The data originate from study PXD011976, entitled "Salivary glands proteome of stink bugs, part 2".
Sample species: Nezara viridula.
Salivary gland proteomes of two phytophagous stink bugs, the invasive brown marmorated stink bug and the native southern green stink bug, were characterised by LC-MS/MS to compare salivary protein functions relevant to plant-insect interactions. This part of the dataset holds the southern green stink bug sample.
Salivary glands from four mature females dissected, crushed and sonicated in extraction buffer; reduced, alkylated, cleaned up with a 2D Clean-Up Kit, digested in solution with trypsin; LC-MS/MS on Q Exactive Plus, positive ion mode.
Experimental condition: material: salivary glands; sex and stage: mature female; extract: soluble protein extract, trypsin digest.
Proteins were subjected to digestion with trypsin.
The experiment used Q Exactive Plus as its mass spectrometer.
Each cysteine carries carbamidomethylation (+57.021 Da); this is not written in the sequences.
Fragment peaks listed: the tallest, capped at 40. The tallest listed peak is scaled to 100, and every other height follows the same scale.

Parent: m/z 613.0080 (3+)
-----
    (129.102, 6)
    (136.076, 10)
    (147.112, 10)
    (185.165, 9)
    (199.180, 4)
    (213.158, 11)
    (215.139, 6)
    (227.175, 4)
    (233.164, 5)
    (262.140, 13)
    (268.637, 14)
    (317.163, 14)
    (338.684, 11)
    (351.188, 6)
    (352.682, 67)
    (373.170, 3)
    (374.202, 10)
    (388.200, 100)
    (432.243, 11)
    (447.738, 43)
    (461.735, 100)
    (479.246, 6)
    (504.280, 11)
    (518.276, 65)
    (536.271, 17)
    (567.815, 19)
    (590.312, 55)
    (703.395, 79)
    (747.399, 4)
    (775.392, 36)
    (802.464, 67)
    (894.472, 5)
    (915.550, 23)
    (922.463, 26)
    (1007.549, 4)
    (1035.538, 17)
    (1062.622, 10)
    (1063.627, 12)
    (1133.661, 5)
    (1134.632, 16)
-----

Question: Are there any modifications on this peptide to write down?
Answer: The answer is no.

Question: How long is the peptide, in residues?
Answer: Peptide length = 18 residues.

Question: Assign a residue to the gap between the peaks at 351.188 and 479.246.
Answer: Difference 128.058, in line with glutamine (Q) (residue mass 128.059).

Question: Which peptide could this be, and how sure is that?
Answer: RGHQGPAAFLVLASGLDK
Confidence: secure, 99%

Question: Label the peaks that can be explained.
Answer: 129.102 y1-H2O | 147.112 y1 | 185.165 internal LV-CO | 213.158 internal LV | 262.140 y2 | 268.637 b5^2 | 317.163 b6^2 | 351.188 b3 | 352.682 b7^2 | 373.170 internal SGLD | 388.200 b8^2 | 432.243 y4 | 461.735 b9^2 | 479.246 b4 | 518.276 b10^2 | 536.271 b5 | 567.815 b11^2 | 590.312 y6 | 703.395 y7 | 747.399 a8 | 775.392 b8 | 802.464 y8 | 894.472 a9 | 915.550 y9 | 922.463 b9 | 1007.549 a10 | 1035.538 b10 | 1062.622 y10 | 1063.627 y10 M+1 | 1133.661 y11

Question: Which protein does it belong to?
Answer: Cytosol aminopeptidase domain-containing protein (NEZAVI_LOCUS5220, A0A9P0H4J2), residues 390 to 407.